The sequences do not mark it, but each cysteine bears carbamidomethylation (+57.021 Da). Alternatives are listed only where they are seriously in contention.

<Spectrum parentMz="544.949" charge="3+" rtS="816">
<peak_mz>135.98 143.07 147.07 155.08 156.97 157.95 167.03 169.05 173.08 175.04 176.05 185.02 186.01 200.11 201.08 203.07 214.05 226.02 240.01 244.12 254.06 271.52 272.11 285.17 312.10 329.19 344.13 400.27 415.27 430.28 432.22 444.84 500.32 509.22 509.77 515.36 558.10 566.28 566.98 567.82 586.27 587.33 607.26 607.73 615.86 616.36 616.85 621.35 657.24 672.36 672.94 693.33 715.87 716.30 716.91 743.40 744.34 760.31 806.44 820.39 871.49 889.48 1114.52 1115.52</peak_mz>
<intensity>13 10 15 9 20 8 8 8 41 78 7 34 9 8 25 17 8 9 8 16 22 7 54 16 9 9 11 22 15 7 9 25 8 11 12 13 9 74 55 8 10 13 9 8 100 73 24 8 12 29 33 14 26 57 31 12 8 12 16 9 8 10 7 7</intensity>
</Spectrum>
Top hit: DSSLVNEQSQITRR - confident
Elemental formula: C65H113N23O26 | Theoretical neutral mass: 1631.8227 Da | Explained intensity: 42% | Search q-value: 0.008 | From protein: Transcription termination factor 1 (TTF1, Q15361)
Annotated peaks: 175.04: y1; 185.02: b2-H2O; 203.07: b2; 272.11: b3-H2O; 415.27: y3-NH3; 432.22: y3; 444.84: y7^2; 509.77: y8^2; 566.28: y9^2; 615.86: y10^2; 672.36: y11^2; 716.30: y12^2; 743.40: y6-NH3; 760.31: y6; 1114.52: y9-NH3

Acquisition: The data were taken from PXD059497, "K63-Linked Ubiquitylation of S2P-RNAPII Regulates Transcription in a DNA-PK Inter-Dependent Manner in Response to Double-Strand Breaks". Species: Homo sapiens. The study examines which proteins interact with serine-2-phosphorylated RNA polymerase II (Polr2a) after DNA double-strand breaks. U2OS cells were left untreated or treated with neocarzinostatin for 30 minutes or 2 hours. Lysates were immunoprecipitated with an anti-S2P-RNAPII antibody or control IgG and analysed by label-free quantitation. Recorded for this sample: strain: U2OS; material: cell lysate immunoprecipitate; treatment: neocarzinostatin; time: 30 min; antibody: S2P-RNAPII; extract: immunoprecipitation, on-bead digestion. Cleavage enzyme: trypsin. Peptides were fragmented with HCD and the spectra were recorded on Orbitrap Fusion Lumos. The fragment scans are low resolution (about ±0.5 m/z).